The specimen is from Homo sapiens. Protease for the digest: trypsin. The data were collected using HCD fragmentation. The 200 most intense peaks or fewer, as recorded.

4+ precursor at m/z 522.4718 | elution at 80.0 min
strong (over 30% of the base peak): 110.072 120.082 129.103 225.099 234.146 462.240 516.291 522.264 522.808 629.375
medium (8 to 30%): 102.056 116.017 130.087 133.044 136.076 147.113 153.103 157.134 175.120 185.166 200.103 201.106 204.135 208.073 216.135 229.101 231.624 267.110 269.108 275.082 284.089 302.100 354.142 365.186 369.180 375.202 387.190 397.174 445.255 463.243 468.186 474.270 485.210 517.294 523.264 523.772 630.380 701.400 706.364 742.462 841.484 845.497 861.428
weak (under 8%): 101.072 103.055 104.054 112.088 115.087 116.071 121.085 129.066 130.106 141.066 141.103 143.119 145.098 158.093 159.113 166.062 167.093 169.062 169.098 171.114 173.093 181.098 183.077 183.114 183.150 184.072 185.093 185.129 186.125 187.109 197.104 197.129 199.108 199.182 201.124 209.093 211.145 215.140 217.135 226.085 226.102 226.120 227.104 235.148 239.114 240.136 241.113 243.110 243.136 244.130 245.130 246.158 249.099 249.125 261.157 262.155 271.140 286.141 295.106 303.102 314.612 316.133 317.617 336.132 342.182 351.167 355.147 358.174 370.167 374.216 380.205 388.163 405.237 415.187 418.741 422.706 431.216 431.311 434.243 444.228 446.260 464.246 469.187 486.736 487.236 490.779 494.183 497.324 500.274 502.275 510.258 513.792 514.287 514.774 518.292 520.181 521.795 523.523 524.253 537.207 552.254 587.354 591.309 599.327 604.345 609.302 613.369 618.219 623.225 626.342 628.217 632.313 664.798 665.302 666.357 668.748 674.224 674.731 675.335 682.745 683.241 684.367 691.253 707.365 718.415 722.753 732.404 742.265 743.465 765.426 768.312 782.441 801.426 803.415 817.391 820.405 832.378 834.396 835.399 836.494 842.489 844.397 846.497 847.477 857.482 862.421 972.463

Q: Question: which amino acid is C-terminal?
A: Lysine [K].

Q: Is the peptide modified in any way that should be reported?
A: Yes, record carbamidomethylation on C5.

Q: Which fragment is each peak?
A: [(147.11, "y1 +K"), (234.15, "y2 +S"), (365.19, "y3 +M"), (462.24, "y4 +P"), (231.62, "y4^2"), (706.36, "y6 +PF"), (972.46, "y8 +HE"), (486.74, "y8^2"), (552.25, "y9^2 +M"), (225.10, "b2 +SH"), (354.14, "b3 +E"), (468.19, "b4 +N"), (628.22, "b5 +C(+57.02)"), (314.61, "b5^2"), (742.27, "b6 +N"), (691.25, "b11^2"), (129.10, "y1-H2O"), (130.09, "y1-NH3"), (216.14, "y2-H2O"), (444.23, "y4-H2O"), (817.39, "y7-H2O"), (664.80, "y11-NH3^2"), (336.13, "b3-H2O"), (226.09, "b4-NH3^2"), (618.22, "b10-NH3^2"), (682.75, "b11-NH3^2"), (197.10, "a2"), (316.13, "internal PMS"), (342.18, "internal PFP"), (101.07, "immonium Q"), (102.06, "immonium E"), (104.05, "immonium M"), (110.07, "immonium H"), (120.08, "immonium F"), (133.04, "immonium C(cam)"), (121.09, "immonium F iso1"), (130.11, "y1-H2O iso1"), (226.10, "b2 iso1"), (235.15, "y2 iso1"), (355.15, "b3 iso1"), (463.24, "y4 iso1"), (464.25, "y4 iso2"), (469.19, "b4 iso1"), (665.30, "y11-NH3^2 iso1"), (683.24, "b11-NH3^2 iso1"), (707.37, "y6 iso1")]

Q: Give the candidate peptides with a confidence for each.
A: {"SHENC(+57.02)NQNMHEPFPMSK": "near certain"}

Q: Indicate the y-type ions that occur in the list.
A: y1, y2, y3, y4, y6, y8 and y9.

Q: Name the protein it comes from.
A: Serine/threonine-protein kinase 3 (STK3, Q13188), residues 406 to 422.